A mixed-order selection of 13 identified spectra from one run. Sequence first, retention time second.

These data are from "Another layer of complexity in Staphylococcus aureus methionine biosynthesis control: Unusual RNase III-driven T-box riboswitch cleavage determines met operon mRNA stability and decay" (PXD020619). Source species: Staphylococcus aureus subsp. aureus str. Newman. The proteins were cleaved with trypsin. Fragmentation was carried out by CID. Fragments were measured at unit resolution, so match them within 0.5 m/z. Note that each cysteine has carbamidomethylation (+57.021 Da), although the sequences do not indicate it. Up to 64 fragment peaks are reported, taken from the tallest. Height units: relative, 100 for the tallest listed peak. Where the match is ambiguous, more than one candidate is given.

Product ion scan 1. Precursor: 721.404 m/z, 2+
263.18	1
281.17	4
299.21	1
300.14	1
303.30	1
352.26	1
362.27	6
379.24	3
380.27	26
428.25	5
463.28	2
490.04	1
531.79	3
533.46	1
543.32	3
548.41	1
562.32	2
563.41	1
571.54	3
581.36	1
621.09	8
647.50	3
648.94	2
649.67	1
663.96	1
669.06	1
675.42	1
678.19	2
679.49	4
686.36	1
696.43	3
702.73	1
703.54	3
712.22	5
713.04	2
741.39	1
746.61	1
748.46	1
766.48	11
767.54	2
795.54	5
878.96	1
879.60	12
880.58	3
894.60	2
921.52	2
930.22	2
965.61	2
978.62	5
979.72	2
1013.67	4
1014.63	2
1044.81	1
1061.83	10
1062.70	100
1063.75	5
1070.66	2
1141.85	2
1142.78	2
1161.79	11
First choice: SGK(+8.01)VPAVVYGYGTK(+8.01) 99%
Fragment annotation:
- 1062.70: y(10)
- 380.27: b(4)
- 1161.79: y(11)
- 362.27: b(4)-H2O
- 1063.75: y(10) M+1
- 795.54: y(7)
- 281.17: b(3)
- 679.49: y(6)-NH3
- 647.50: b(7)
- 696.43: y(6)
- 531.79: y(10)++
- 965.61: y(9)
- 894.60: y(8)
Retention time: 51.6 min

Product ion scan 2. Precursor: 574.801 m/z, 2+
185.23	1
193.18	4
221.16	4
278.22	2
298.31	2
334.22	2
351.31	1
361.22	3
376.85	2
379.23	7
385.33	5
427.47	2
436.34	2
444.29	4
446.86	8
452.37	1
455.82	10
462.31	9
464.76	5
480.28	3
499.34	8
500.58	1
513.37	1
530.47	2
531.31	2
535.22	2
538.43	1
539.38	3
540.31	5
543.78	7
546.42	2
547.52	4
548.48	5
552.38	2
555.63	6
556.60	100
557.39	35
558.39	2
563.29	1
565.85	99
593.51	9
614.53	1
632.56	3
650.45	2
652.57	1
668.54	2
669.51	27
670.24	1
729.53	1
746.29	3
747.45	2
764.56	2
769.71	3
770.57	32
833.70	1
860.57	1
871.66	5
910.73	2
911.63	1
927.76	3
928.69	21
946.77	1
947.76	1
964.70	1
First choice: GYGTTLGNSLR(+10.01) 99%
Fragment annotation:
- 556.60: y(5)
- 565.85: parent-H2O++
- 770.57: y(7)
- 669.51: y(6)
- 928.69: y(9)
- 455.82: y(9)-H2O++
- 462.31: b(5)-H2O
- 593.51: b(6)
- 499.34: y(4)
- 379.23: b(4)
- 871.66: y(8)
- 385.33: y(3)
- 193.18: a(2)
- 221.16: b(2)
- 480.28: b(5)
- 539.38: y(5)-NH3
- 632.56: b(7)-H2O
- 361.22: b(4)-H2O
- 298.31: y(2)
- 278.22: b(3)
- 650.45: b(7)
- 764.56: b(8)
- 910.73: y(9)-H2O
- 546.42: y(10)++
Retention time: 55.8 min

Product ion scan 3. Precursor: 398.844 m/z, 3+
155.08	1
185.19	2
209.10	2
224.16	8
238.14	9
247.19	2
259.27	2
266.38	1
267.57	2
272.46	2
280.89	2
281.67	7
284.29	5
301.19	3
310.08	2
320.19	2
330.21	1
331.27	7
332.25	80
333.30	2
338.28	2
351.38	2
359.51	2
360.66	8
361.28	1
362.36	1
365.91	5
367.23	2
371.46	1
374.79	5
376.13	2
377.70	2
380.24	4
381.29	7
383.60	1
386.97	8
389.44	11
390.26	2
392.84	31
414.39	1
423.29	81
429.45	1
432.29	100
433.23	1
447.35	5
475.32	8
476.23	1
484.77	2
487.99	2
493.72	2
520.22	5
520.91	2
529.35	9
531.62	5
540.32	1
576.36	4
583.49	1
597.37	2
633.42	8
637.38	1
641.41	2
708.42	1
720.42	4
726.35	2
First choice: HAEHSGEDFR(+10.01) 99%
Fragment annotation:
- 432.29: b(8)++
- 423.29: b(8)-H2O++
- 332.25: y(2)
- 392.84: parent-H2O+++
- 238.14: b(4)++
- 529.35: y(9)++
- 360.66: y(6)++
- 224.16: y(3)++
- 475.32: b(4)
- 633.42: y(5)
- 281.67: b(5)++
- 374.79: b(7)++
- 447.35: y(3)
- 720.42: y(6)
- 576.36: y(4)
- 320.19: b(3)-H2O
- 185.19: y(1)
- 476.23: b(4) M+1
Retention time: 18.0 min

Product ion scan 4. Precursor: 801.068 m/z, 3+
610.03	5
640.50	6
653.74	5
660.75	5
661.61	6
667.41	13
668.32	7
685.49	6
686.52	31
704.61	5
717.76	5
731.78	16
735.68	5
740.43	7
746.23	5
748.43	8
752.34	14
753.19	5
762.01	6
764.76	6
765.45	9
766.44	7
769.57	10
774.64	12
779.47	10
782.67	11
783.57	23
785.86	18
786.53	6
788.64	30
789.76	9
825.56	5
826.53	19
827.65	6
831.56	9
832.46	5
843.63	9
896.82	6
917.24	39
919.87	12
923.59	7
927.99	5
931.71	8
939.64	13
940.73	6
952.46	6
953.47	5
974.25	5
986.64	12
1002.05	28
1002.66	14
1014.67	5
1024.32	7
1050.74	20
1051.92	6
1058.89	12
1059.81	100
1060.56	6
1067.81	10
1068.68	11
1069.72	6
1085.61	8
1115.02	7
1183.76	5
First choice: FK(+8.01)DGIFDYSHDELGETIASIK(+8.01) 99%
Fragment annotation:
- 1059.81: y(19)++
- 917.24: y(16)++
- 788.64: b(13)++
- 1002.05: y(18)++
- 1050.74: y(19)-H2O++ or y(10)-H2O
- 826.53: y(8)
- 785.86: y(14)++
- 731.78: b(12)++
- 667.41: b(11)++
- 939.64: y(9)
- 1068.68: y(10)
- 769.57: y(7)
- 1067.81: b(19)++
- 779.47: b(13)-H2O++
- 831.56: b(7)
- 843.63: y(15)++
- 1069.72: y(10) M+1
- 827.65: y(8) M+1
- 640.50: y(6)
- 940.73: y(9) M+1
- 1183.76: y(11)
- 610.03: b(10)++
- 832.46: b(7) M+1
- 704.61: y(13)++
Retention time: 116.9 min

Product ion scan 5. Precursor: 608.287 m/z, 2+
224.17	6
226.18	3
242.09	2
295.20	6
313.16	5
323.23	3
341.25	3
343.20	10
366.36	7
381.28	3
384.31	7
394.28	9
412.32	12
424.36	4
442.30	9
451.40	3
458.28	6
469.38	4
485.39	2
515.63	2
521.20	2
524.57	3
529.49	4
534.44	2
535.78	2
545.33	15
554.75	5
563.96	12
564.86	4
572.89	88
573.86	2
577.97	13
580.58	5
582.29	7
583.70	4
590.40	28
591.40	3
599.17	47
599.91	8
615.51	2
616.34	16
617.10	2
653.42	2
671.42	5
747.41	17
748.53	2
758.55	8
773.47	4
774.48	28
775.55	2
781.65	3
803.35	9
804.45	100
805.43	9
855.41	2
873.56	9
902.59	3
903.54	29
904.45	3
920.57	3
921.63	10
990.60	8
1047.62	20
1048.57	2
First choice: APGSVGMASDASR(+10.01) 99%
Fragment annotation:
- 804.45: y(8)
- 572.89: y(12)++
- 599.17: parent-H2O++
- 903.54: y(9)
- 1047.62: y(11)
- 747.41: y(7)
- 616.34: y(6)
- 545.33: y(5)
- 412.32: b(5)
- 563.96: y(12)-H2O++
- 343.20: y(3)
- 873.56: b(10)
- 394.28: b(5)-H2O
- 805.43: y(8) M+1
- 990.60: y(10)
- 758.55: b(9)
- 582.29: b(7)-H2O
- 384.31: a(5)
- 295.20: b(4)-H2O
- 458.28: y(4)
- 671.42: b(8)
- 313.16: b(4)
- 469.38: b(6)
- 451.40: b(6)-H2O
- 226.18: b(3)
- 904.45: y(9) M+1
- 1048.57: y(11) M+1
- 855.41: b(10)-H2O
- 653.42: b(8)-H2O
- 748.53: y(7) M+1
Retention time: 35.1 min

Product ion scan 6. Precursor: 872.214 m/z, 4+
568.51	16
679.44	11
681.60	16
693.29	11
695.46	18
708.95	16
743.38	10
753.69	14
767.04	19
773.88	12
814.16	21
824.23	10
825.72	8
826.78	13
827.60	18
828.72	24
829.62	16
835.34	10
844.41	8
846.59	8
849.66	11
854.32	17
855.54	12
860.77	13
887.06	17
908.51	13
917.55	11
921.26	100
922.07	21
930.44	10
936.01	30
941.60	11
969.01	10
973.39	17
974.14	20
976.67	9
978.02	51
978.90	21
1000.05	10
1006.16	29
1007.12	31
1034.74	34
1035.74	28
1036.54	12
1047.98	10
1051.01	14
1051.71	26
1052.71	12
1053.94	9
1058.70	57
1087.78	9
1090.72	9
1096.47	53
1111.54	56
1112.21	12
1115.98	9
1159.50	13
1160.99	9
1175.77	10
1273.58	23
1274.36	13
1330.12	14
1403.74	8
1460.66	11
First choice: VTIASNDK(+8.01)FNASEFLTSFDALHQLFIVSQVK(+8.01) 99%
Fragment annotation:
- 921.26: y(16)++
- 1058.70: y(28)+++
- 1111.54: b(30)+++
- 978.02: y(17)++
- 1034.74: y(27)+++
- 936.01: b(25)+++
- 767.04: b(14)++
- 681.60: y(6)
- 1051.01: y(18)++
- 1159.50: y(20)++
- 917.55: b(17)++
- 941.60: y(8)
- 1115.98: y(19)++
Retention time: 143.5 min

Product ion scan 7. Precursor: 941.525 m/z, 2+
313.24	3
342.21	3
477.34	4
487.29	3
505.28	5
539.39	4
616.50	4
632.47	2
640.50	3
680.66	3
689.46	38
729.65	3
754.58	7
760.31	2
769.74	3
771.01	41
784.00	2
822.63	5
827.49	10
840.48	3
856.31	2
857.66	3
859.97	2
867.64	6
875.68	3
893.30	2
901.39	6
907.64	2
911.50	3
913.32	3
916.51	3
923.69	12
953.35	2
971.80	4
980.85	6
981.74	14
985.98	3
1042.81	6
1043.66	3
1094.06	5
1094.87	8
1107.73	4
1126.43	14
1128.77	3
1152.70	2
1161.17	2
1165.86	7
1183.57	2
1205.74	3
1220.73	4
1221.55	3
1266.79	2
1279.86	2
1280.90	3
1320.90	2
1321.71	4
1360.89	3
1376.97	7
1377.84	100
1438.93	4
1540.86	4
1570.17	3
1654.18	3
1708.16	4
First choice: EVLYPDALNLSQLLSAK(+8.01) 99%
Fragment annotation:
- 1377.84: y(13)
- 771.01: y(14)++
- 689.46: y(13)++ or a(6)
- 981.74: y(9)
- 827.49: y(15)++
- 1094.87: y(10)
- 754.58: y(7)
- 1165.86: y(11)
- 901.39: b(8)
- 867.64: y(8)
- 505.28: b(4)
- 1540.86: y(14)
- 539.39: y(5)
- 1438.93: b(13)-H2O
- 477.34: a(4)
- 1128.77: b(10)
- 1280.90: y(12)
- 487.29: b(4)-H2O
- 1654.18: y(15)
- 313.24: y(3)
- 342.21: b(3)
- 1360.89: y(13)-NH3
- 760.31: a(7)
Retention time: 140.6 min

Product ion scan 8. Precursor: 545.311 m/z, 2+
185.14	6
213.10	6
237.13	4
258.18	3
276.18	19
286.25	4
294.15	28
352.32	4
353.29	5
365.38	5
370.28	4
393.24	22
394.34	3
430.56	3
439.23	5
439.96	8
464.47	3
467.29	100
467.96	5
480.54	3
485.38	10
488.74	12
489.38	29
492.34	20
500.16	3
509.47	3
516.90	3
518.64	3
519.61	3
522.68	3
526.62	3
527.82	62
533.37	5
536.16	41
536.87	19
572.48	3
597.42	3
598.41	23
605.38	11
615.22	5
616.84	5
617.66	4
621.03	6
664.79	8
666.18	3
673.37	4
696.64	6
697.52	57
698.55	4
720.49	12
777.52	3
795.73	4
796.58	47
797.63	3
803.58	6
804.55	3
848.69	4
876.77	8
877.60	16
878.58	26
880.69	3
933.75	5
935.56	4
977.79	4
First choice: GVHVVIDQSK(+8.01) 99%
Fragment annotation:
- 467.29: y(8)++ or y(4)-H2O
- 697.52: y(6)
- 796.58: y(7)
- 536.16: parent-H2O++
- 294.15: b(3)
- 598.41: y(5)
- 393.24: b(4)
- 492.34: b(5)
- 276.18: b(3)-H2O
- 720.49: b(7)
- 605.38: b(6)
- 485.38: y(4)
- 353.29: y(3)-NH3
- 365.38: a(4)
- 935.56: b(9)
- 370.28: y(3)
- 848.69: b(8)
- 698.55: y(6) M+1
- 352.32: y(3)-H2O
- 797.63: y(7) M+1
- 394.34: b(4) M+1
Retention time: 35.2 min

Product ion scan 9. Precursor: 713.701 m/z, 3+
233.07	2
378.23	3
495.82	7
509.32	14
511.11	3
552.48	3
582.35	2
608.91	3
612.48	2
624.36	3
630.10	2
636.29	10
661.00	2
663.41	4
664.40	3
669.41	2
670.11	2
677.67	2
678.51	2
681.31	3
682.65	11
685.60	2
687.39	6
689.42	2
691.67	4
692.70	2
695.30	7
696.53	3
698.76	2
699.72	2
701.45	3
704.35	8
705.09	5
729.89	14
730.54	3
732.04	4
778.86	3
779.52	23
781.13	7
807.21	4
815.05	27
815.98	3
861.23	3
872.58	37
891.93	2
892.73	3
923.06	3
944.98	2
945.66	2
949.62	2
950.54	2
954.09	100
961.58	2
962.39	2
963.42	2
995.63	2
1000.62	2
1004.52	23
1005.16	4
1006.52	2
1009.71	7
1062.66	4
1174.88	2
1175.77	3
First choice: MTYDAVNQIITEK(+8.01)DPNIR(+10.01) 99%
Fragment annotation:
- 954.09: y(16)++
- 872.58: y(15)++
- 815.05: y(14)++
- 1004.52: y(17)++
- 779.52: y(13)++
- 729.89: y(12)++
- 509.32: y(4)
- 636.29: y(16)+++
- 552.48: y(9)++
- 608.91: y(10)++
- 681.31: b(6)
- 511.11: b(4)
- 624.36: y(5)
- 378.23: b(3)-H2O
- 233.07: b(2)
Retention time: 94.3 min

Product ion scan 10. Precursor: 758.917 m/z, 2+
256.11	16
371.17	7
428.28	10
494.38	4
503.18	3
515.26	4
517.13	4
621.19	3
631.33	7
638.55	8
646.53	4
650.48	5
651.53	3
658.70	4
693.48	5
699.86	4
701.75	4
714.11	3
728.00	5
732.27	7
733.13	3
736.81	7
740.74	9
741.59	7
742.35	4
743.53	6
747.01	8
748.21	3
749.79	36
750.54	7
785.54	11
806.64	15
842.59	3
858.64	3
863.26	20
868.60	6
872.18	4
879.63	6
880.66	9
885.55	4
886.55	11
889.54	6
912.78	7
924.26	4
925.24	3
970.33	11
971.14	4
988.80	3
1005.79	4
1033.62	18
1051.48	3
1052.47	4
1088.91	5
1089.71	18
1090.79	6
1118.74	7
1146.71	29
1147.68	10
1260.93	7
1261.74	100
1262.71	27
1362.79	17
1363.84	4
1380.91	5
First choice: FNR(+10.01)PIFTFIDTK(+8.01) 99%
Fragment annotation:
- 1261.74: b(10)
- 749.79: parent-H2O++
- 1146.71: b(9)
- 1262.71: b(10) M+1
- 1033.62: b(8)
- 1089.71: y(9)
- 1362.79: b(11)
- 256.11: y(2)
- 886.55: b(7)
- 785.54: b(6)
- 428.28: b(3)
- 1147.68: b(9) M+1
- 638.55: b(5)
- 631.33: y(5)
- 1118.74: a(9)
- 371.17: y(3)
- 868.60: b(7)-H2O
- 879.63: y(7)
- 1090.79: y(9) M+1
- 1363.84: b(11) M+1
- 858.64: a(7)
Retention time: 96.3 min

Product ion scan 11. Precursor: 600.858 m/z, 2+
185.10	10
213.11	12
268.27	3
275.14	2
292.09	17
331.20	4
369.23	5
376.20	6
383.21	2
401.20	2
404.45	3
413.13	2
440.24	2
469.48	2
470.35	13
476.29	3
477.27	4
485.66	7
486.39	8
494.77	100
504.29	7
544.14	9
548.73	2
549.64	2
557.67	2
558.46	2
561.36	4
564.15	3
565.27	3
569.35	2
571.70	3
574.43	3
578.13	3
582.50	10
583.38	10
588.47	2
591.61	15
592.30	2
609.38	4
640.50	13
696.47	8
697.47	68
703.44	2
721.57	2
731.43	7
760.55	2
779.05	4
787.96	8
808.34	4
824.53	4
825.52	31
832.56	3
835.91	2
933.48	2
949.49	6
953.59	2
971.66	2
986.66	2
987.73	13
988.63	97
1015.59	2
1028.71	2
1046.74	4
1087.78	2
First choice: LVYQGGITTIK(+8.01) 99%
Fragment annotation:
- 494.77: y(9)++
- 988.63: y(9)
- 697.47: y(7)
- 825.52: y(8)
- 292.09: y(5)++
- 591.61: parent-H2O++
- 640.50: y(6)
- 470.35: y(4)
- 213.11: b(2)
- 583.38: y(5)
- 185.10: a(2)
- 486.39: b(4)-H2O
- 504.29: b(4)
- 731.43: b(7)
- 376.20: b(3)
- 369.23: y(3)
- 1046.74: b(10)
- 561.36: b(5)
- 832.56: b(8)
- 476.29: a(4)
- 268.27: y(2)
- 703.44: a(7)
- 1087.78: y(10)
- 933.48: b(9)
Retention time: 65.9 min

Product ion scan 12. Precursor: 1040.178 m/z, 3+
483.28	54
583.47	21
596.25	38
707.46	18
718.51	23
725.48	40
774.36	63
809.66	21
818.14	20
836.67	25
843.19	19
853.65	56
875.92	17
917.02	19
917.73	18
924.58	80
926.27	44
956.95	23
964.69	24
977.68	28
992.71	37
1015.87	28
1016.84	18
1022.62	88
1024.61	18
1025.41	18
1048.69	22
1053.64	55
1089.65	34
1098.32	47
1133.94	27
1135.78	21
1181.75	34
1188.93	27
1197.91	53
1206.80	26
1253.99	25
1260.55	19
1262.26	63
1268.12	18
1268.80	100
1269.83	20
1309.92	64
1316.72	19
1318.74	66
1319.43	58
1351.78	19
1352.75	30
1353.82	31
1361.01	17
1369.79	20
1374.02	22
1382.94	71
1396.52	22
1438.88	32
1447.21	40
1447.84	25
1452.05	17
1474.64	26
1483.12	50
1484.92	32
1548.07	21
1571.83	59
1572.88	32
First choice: AQQAAIK(+8.01)EEASANNLSDTSQEAQEIQEAK(+8.01) 99%
Fragment annotation:
- 1268.80: y(11) or y(23)++
- 924.58: y(8)
- 1382.94: b(26)++
- 1318.74: b(25)++
- 1309.92: b(25)-H2O++
- 1262.26: b(24)++
- 774.36: b(15)++
- 1571.83: y(14)
- 853.65: y(7)
- 1053.64: y(9)
- 483.28: y(4)
- 1197.91: b(23)++
- 1483.12: b(28)++
- 1098.32: b(21)++
- 926.27: b(18)++
- 725.48: y(6)
- 1447.21: b(27)++
- 596.25: y(5)
- 992.71: y(18)++
- 1181.75: y(10)
- 1484.92: y(13)
- 1572.88: y(14) M+1
- 977.68: b(9)
- 1133.94: b(22)++
- 1206.80: b(12)
- 956.95: y(17)++
- 1048.69: b(10)
- 1374.02: b(26)-H2O++
- 1396.52: y(26)++
- 1135.78: b(11)
- 583.47: b(6)
- 1548.07: b(15)
- 1369.79: y(12)
- 818.14: b(16)++
- 917.02: b(18)-H2O++
- 843.19: y(15)++
- 1351.78: y(12)-H2O or y(25)-H2O++
- 1024.61: b(20)-H2O++
- 707.46: y(6)-H2O
- 1361.01: y(25)++
- 875.92: b(17)++
Retention time: 69.2 min

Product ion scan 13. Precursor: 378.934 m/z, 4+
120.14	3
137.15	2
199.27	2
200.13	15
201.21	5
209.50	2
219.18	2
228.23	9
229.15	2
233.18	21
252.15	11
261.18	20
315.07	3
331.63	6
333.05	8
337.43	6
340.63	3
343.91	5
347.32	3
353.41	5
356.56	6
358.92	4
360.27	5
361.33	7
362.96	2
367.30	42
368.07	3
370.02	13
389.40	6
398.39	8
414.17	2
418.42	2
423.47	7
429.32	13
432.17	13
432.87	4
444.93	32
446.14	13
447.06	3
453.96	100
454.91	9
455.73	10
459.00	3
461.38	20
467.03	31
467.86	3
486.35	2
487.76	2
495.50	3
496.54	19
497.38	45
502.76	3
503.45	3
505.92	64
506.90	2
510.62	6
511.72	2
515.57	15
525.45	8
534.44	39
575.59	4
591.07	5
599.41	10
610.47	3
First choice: MSNLGFEHTGFHK(+8.01) 99%
Fragment annotation:
- 505.92: y(8)++
- 534.44: y(9)++
- 461.38: y(12)+++
- 432.17: y(7)++ or y(11)+++
- 333.05: b(3)
- 120.14: imm. F
- 219.18: b(2)
Retention time: 52.5 min